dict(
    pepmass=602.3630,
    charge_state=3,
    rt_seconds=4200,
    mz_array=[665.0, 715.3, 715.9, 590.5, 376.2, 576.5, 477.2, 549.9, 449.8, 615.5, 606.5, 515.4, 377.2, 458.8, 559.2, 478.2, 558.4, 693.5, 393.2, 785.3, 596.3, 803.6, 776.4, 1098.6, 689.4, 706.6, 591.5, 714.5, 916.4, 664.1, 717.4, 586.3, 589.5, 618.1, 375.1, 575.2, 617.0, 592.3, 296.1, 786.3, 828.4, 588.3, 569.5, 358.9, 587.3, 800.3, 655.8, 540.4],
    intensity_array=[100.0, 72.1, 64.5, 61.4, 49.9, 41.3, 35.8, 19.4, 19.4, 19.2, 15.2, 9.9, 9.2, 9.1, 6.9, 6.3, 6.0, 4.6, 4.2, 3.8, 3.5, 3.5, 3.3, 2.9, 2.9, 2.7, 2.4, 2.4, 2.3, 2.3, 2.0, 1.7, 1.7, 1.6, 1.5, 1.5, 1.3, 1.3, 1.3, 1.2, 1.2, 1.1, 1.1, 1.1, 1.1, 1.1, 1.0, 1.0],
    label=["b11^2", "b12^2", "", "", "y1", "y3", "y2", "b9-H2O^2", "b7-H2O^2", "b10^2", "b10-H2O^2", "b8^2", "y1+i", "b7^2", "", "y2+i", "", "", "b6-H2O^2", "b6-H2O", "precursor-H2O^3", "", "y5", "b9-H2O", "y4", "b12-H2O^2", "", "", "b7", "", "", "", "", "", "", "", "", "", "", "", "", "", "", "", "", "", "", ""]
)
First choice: (tmt)-SAEQASILSLVTK(tmt)
Match confidence: confident
Other contenders: none
Modifications: a TMT 6/10/11-plex tag on the N-terminus and a TMT 6/10/11-plex tag on K13
Chemical formula: C74[13C]8H143N17[15N]2O25
Theoretical neutral mass: 1804.0712 Da
Mass error: -2.2 ppm
Explained intensity: 71%
Backbone bonds with an ion: 6 of 12
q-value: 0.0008
Organism: Homo sapiens

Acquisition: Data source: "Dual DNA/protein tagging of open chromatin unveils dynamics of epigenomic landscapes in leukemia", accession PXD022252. Taxon: Homo sapiens. Sample details: material: nuclear lysate; extract: streptavidin enrichment of biotin-tagged chromatin proteins. Proteins were digested with trypsin. The fragmentation method was CID, and the measurements were made on LTQ Orbitrap. Expect fragment mass errors of up to 0.5 m/z.